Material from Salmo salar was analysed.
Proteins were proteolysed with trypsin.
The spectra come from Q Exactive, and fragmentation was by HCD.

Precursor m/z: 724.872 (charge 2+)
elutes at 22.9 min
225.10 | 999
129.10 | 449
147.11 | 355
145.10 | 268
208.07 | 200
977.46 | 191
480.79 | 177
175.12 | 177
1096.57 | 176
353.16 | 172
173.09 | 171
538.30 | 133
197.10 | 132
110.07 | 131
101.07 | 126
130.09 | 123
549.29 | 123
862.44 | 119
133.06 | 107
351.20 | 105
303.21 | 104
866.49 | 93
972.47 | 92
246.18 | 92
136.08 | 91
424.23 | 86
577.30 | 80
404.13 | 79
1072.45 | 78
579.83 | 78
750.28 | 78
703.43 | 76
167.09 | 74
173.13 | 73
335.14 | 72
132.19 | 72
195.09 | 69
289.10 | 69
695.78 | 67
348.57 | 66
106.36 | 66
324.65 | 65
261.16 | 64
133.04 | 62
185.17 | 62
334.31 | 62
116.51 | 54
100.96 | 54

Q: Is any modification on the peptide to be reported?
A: Modifications to report: none.

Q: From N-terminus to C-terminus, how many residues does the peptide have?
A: It contains 13 residues.

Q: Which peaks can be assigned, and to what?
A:
m/z 147.11: y1
m/z 246.18: y2
m/z 703.43: y7
m/z 866.49: y8
m/z 225.10: b2
m/z 353.16: b3
m/z 129.10: y1-H2O
m/z 130.09: y1-NH3
m/z 335.14: b3-H2O
m/z 197.10: a2
m/z 101.07: imm(Q)
m/z 110.07: imm(H)
m/z 136.08: imm(Y)

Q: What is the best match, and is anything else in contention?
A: SHQTEYGVSTLVK - 0.99

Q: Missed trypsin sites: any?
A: Zero missed sites.

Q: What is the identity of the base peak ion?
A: The peak at m/z 225.10 is assigned to b2, which represents the first 2 residues (SH), charge 1+.

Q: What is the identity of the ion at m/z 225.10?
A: m/z 225.10: b2, the first 2 residues (SH), charge 1+.

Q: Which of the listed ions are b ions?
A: b2 and b3.